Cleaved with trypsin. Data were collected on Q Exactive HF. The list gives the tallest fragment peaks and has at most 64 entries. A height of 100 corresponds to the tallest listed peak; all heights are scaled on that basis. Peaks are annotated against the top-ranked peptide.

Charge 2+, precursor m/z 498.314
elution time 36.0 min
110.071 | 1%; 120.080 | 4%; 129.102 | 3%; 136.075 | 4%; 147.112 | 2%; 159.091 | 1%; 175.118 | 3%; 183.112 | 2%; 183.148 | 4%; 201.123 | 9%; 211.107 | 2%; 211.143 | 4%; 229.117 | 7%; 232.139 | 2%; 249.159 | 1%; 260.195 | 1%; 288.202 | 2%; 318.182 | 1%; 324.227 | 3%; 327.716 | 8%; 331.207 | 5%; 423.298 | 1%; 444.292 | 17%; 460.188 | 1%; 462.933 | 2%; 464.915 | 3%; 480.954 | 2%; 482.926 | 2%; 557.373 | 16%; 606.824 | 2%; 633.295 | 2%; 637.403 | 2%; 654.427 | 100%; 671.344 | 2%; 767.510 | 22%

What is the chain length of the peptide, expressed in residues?
Its length is 9 residues.

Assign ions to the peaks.
- y1, 175.12
- y2, 232.14
- y3, 331.21
- y4, 444.29
- y5, 557.37
- y6, 654.43
- y6++, 327.72
- y7, 767.51
- b2, 229.12
- y6-NH3, 637.40
- b2-H2O, 211.11
- a2, 201.12
- internal LP-CO, 183.15
- internal LP, 211.14
- internal LPL, 324.23
- internal VLPL, 423.30

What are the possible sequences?
EVLPLIVGR (0.99)

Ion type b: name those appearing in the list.
b2.

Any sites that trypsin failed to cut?
None.

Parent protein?
Uncharacterized protein (PPAR00522_LOCUS19097, A0A7S0VJD0, Polytomella parva), residues 256 to 264.

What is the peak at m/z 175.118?
m/z: 175.118 | Ion: y1 | Description: the last residue (R), charge 1+